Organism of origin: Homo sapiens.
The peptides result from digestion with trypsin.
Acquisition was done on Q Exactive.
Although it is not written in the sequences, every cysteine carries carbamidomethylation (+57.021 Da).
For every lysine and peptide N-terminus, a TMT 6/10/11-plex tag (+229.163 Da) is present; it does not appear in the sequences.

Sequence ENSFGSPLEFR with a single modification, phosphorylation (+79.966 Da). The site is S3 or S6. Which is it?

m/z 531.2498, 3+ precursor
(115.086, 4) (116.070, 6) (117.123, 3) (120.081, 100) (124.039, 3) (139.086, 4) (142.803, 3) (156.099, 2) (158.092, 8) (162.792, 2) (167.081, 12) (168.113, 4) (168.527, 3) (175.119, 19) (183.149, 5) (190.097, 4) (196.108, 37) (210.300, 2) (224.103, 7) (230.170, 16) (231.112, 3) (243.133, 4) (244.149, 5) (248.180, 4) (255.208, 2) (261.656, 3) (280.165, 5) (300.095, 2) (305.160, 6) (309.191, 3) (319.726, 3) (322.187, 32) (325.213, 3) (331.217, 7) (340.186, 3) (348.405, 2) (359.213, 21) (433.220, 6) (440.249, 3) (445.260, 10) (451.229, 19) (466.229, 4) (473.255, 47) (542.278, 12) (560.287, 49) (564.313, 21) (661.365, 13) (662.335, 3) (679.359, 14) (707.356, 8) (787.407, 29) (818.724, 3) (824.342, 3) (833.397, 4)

S6 is the modified position, so the peptide reads ENSFGS[Phospho]PLEFR. Ion evidence (b3 at 560.287 and b4 at 707.356) fits S6, not S3.

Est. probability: 99%
Peak assignments: 175.12 is y1; 322.19 is y2; 451.23 is y3; 564.31 is y4; 661.37 is y5; 359.21 is b1; 473.26 is b2; 560.29 is b3; 707.36 is b4; 158.09 is y1-NH3; 305.16 is y2-NH3; 433.22 is y3-H2O; 787.41 is y7-H3PO4; 542.28 is b3-H2O; 833.40 is b6-H3PO4; 331.22 is a1; 445.26 is a2; 679.36 is a4; 243.13 is int. LE; 340.19 is int. PLE; 120.08 is immonium F; 230.17 is intact tag